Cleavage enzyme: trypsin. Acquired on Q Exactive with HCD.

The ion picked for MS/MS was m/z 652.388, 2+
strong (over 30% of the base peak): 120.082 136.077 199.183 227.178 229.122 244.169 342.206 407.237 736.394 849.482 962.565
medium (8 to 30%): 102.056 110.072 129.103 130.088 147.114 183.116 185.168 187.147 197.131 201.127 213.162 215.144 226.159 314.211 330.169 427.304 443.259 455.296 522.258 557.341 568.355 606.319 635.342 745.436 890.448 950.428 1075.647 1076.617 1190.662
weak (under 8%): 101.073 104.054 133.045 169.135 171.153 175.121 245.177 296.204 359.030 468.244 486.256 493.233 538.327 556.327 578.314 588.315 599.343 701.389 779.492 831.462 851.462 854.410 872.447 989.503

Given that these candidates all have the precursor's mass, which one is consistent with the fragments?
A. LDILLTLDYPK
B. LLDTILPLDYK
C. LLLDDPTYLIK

The answer is LDILLTLDYPK, option A.

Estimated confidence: confident
Fragment ions: y1-H2O at 129.103; y1-NH3 at 130.088; immonium Y at 136.077; y1 at 147.114; internal-IL-CO at 199.183; a2 at 201.127; y2-H2O at 226.159; internal-IL at 227.178; b2 at 229.122; y2 at 244.169; a3 at 314.211; internal-TLD at 330.169; b3 at 342.206; y3 at 407.237; b4 at 455.296; internal-TLDY at 493.233; y4 at 522.258; y9 2+ at 538.327; y5 at 635.342; y6 at 736.394; y7-H2O at 831.462; y7 at 849.482; y8 at 962.565; y9 at 1075.647; y10 at 1190.662